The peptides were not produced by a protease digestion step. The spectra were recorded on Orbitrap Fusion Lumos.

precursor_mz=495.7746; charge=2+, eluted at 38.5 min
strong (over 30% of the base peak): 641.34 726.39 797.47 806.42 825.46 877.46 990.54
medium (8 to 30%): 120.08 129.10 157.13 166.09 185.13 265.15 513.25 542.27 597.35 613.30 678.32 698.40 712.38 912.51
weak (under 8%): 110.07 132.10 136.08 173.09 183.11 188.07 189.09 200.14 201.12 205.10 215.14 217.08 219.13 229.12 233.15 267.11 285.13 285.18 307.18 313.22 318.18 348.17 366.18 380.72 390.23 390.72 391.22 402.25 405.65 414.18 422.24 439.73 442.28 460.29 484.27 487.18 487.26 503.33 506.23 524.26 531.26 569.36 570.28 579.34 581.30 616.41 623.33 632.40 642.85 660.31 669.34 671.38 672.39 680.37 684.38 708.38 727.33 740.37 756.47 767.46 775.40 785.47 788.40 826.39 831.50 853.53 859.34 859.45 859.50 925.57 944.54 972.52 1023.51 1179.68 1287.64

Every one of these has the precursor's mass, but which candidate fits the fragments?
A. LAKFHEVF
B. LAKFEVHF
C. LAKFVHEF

Answer: A (LAKFHEVF). Matched b and y fragment ions: 12 for A, 9 for B and 9 for C.

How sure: 99%
Matched peaks:
- 166.09: y1 +F
- 265.15: y2 +V
- 531.26: y4 +HE
- 678.32: y5 +F
- 806.42: y6 +K
- 877.46: y7 +A
- 185.13: b2 +LA
- 313.22: b3 +K
- 460.29: b4 +F
- 597.35: b5 +H
- 726.39: b6 +E
- 825.46: b7 +V
- 513.25: y4-H2O
- 660.31: y5-H2O
- 788.40: y6-H2O
- 859.45: y7-H2O
- 442.28: b4-H2O
- 579.34: b5-H2O
- 708.38: b6-H2O
- 157.13: a2
- 569.36: a5
- 698.40: a6
- 797.47: a7
- 487.26: p-NH3^2
- 990.54: p
- 200.14: internal AK
- 201.12: internal EV-CO
- 229.12: internal EV
- 267.11: internal HE
- 285.13: internal FH
- 348.17: internal HEV-H2O
- 366.18: internal HEV
- 414.18: internal FHE
- 484.27: internal AKFH
- 542.27: internal KFHE
- 110.07: imm H
- 120.08: imm F